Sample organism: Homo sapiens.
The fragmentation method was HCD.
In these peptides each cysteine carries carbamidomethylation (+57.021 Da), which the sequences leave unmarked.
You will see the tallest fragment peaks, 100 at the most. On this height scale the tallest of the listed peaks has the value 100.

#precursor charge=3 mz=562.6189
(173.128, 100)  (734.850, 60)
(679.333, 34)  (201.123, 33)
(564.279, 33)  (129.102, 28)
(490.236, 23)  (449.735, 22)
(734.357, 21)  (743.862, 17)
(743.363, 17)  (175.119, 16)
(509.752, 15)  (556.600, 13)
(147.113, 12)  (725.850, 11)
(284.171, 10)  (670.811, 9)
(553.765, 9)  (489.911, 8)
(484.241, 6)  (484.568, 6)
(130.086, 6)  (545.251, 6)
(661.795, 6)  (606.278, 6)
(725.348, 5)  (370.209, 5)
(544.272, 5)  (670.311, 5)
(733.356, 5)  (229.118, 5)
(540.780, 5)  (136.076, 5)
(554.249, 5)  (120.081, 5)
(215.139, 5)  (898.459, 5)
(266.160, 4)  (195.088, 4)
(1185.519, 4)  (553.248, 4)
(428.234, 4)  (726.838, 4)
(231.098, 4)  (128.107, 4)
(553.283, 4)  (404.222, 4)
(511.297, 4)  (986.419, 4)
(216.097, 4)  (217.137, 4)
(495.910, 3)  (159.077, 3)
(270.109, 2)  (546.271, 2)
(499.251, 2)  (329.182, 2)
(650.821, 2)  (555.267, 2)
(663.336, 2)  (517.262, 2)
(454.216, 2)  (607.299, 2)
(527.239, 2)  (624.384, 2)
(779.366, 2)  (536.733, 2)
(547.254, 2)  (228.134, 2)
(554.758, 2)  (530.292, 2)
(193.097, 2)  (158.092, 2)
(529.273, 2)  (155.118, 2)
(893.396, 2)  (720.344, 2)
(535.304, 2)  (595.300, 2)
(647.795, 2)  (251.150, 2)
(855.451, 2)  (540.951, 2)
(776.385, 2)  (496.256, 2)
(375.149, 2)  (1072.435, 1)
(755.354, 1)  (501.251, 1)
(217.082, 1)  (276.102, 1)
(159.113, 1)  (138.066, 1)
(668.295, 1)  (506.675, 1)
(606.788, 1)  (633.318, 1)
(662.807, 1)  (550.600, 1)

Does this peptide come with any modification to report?
Yes; deamidation on Q8.

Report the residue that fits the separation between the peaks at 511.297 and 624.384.
The residue matching the gap of 113.087 is leucine or isoleucine (L/I), residue mass 113.084.

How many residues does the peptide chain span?
Its length is 15 residues.

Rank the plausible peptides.
TVQGSGHQ(deam)EHINIHK
Posterior probability: 0.98

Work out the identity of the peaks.
129.102  y1-H2O
130.086  y1-NH3
147.113  y1
173.128  a2
195.088  GH internal
201.123  b2
228.134  VQ internal
251.150  HI internal
266.160  y2-H2O
284.171  y2
329.182  b3
495.910  y13(3+)
511.297  y4
624.384  y5
650.821  y11(2+)
679.333  y12(2+)
734.357  y13-H2O(2+)
734.850  y13-NH3(2+)
743.363  y13(2+)
743.862  y13(2+) M+1